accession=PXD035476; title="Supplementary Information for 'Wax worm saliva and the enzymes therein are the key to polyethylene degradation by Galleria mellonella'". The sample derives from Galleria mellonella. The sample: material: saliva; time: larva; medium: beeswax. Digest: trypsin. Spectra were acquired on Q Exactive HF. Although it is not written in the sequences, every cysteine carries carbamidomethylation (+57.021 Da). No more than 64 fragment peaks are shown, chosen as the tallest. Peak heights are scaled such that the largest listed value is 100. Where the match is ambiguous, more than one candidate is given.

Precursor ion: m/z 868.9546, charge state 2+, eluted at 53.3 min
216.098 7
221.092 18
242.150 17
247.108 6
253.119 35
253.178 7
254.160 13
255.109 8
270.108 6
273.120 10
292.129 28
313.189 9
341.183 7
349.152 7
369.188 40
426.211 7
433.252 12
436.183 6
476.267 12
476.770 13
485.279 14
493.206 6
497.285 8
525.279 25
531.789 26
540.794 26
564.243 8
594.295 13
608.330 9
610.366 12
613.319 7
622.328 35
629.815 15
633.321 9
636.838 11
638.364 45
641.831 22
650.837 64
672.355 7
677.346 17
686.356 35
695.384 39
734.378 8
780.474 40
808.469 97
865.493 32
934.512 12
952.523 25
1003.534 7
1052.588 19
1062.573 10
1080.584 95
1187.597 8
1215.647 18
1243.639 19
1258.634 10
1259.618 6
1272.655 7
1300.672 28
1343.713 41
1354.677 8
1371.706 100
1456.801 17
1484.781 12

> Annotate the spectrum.
253.119 [y2]; 254.160 [b2]; 369.188 [b3]; 426.211 [b4]; 525.279 [b5]; 638.364 [b6]; 695.384 [b7]; 808.469 [b8]; 865.493 [b9]; 433.252 [b9++]; 952.523 [b10]; 476.770 [b10++]; 1080.584 [b11]; 540.794 [b11++]; 1243.639 [b12]; 622.328 [b12++]; 1300.672 [b13]; 650.837 [b13++]; 1371.706 [b14]; 686.356 [b14++]; 1484.781 [b15]; 934.512 [b10-H2O]; 1062.573 [b11-H2O]; 531.789 [b11-H2O++]; 613.319 [b12-H2O++]; 641.831 [b13-H2O++]; 1354.677 [b14-NH3]; 677.346 [b14-H2O++]; 734.378 [b15-NH3++]; 497.285 [a5]; 610.366 [a6]; 780.474 [a8]; 1052.588 [a11]; 1215.647 [a12]; 1343.713 [a14]; 1456.801 [a15]; 216.098 [internal-SQ]; 221.092 [internal-YG]; 242.150 [internal-GAL]; 255.109 [internal-GSQ-H2O]; 270.108 [internal-PDG]; 273.120 [internal-GSQ]; 292.129 [internal-QY]; 313.189 [internal-GALA]; 349.152 [internal-QYG]; 436.183 [internal-GSQY]

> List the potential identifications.
RPDGVLGIGSQYGALAY
ID confidence: very strong
Other possibilities: -

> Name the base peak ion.
Ion b14 is the peak at m/z 1371.706: the first 14 residues (RPDGVLGIGSQYGA), charge 1+.

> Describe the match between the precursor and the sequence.
The calculated m/z comes out at 868.9519, for an error of +3.1 ppm.

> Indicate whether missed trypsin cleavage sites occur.
No site was missed.

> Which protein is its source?
Apolipophorin (Q68YP1), residues 1042 to 1058; the same sequence is also encoded elsewhere (other genes: 1).